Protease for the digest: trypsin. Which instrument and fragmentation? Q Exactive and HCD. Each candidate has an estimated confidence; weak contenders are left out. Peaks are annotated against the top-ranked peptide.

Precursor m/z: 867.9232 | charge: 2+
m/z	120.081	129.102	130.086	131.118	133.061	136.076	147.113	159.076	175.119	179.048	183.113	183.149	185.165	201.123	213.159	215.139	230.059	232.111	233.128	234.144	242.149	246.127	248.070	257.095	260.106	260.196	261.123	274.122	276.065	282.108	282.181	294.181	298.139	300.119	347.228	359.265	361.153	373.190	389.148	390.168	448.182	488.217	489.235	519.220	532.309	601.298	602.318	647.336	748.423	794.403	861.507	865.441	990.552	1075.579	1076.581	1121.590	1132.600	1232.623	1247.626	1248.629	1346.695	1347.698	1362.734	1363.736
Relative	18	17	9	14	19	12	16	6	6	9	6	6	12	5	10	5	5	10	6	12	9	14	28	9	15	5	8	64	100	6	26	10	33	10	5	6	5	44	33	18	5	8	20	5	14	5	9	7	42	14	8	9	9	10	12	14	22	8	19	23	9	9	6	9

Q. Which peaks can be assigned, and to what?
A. 147.113: y1 +K; 234.144: y2 +S; 347.228: y3 +I; 532.309: y5 +NA; 647.336: y6 +D; 794.403: y7 +F; 865.441: y8 +A; 1075.579: y10 +PL; 1132.600: y11 +G; 1247.626: y12 +D; 1346.695: y13 +V; 276.065: b2 +N[Deamidated]C[Carbamidomethyl]; 389.148: b3 +I; 488.217: b4 +V; 129.102: y1-H2O; 130.086: y1-NH3; 248.070: a2; 361.153: a3; 282.181: int. PLA; 373.190: int. C[Carbamidomethyl]IV; 448.182: int. AFDN; 120.081: imm. F; 1076.581: y10 M+1; 1248.629: y12 M+1; 1347.698: y13 M+1

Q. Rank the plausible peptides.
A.
1. N[Deamidated]C[Carbamidomethyl]IVDGPLAFDNAISK - 99%